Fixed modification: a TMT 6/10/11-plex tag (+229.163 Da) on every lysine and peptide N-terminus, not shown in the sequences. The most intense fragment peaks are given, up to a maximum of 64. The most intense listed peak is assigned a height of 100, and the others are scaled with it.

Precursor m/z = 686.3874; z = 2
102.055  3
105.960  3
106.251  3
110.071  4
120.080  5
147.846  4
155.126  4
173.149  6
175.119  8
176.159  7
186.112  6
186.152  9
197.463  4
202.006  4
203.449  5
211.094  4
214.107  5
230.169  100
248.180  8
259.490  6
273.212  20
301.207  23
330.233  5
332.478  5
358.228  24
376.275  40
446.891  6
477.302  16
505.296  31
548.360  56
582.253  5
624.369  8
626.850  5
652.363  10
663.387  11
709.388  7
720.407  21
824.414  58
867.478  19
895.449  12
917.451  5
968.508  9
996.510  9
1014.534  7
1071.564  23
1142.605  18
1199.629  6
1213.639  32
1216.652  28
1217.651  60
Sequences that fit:
- AGFFGDATK (confidence 99%)
Bond coverage: 8 of 8
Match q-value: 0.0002
Neutral mass: 1370.760 Da
Assignments: 376.275: y1+, 548.360: y3+, 663.387: y4+, 720.407: y5+, 867.478: y6+, 1071.564: y8+, 301.207: b1+, 358.228: b2+, 505.296: b3+, 652.363: b4+, 709.388: b5+, 824.414: b6+, 895.449: b7+, 273.212: a1+, 330.233: a2+, 477.302: a3+, 624.369: a4+, 120.080: Imm-F, 230.169: intact tag

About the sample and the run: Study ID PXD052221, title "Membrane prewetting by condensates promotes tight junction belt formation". Source species: Canis lupus familiaris. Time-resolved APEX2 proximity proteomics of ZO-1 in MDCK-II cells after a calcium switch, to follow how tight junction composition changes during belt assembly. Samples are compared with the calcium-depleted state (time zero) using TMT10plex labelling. Conditions of this sample: strain: MDCK-II. The proteins underwent trypsin digestion. Data acquired on Orbitrap Fusion Lumos.